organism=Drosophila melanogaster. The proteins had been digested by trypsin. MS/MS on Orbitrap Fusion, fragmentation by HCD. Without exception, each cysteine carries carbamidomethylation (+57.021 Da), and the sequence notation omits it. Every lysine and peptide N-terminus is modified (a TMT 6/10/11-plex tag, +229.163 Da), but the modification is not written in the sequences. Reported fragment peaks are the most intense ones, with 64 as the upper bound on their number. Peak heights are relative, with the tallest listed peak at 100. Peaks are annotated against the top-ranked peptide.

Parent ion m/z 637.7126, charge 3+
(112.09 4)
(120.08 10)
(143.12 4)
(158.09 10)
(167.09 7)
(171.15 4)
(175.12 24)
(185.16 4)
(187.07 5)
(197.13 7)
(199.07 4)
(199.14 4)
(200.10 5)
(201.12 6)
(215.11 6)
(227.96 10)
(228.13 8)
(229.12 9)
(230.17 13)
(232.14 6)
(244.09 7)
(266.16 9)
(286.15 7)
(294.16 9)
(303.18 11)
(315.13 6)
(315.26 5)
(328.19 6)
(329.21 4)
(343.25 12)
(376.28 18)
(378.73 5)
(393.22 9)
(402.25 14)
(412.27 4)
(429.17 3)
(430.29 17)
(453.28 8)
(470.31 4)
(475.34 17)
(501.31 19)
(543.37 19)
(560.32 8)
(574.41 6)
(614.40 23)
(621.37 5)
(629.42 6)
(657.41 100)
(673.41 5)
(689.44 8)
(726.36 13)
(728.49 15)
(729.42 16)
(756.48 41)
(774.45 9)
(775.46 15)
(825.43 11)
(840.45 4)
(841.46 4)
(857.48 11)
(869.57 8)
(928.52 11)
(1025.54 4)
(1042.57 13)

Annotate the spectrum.
m/z 112.09: Imm-R-17
m/z 158.09: y1-17
m/z 171.15: int VV-28
m/z 175.12: y1
m/z 199.14: int VV
m/z 200.10: int AQ
m/z 201.12: int SI
m/z 215.11: y2-17
m/z 228.13: int IN
m/z 229.12: int DI
m/z 230.17: tag ion
m/z 232.14: y2
m/z 244.09: int QD
m/z 286.15: y3-17
m/z 303.18: y3
m/z 315.13: int AQD
m/z 315.26: a1
m/z 328.19: int DIV
m/z 343.25: b1
m/z 402.25: y4
m/z 412.27: b2-18
m/z 429.17: int NAQD
m/z 430.29: b2
m/z 501.31: y5
m/z 543.37: b3
m/z 614.40: y6
m/z 629.42: a4
m/z 657.41: b4
m/z 728.49: a5
m/z 729.42: y7
m/z 756.48: b5
m/z 840.45: y8-17
m/z 857.48: y8
m/z 869.57: b6
m/z 928.52: y9
m/z 1025.54: y10-17
m/z 1042.57: y10

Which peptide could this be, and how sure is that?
{"ISINVLNAQDIVVAGR": "firm"}

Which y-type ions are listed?
y1, y2, y3, y4, y5, y6, y7, y8, y9 and y10.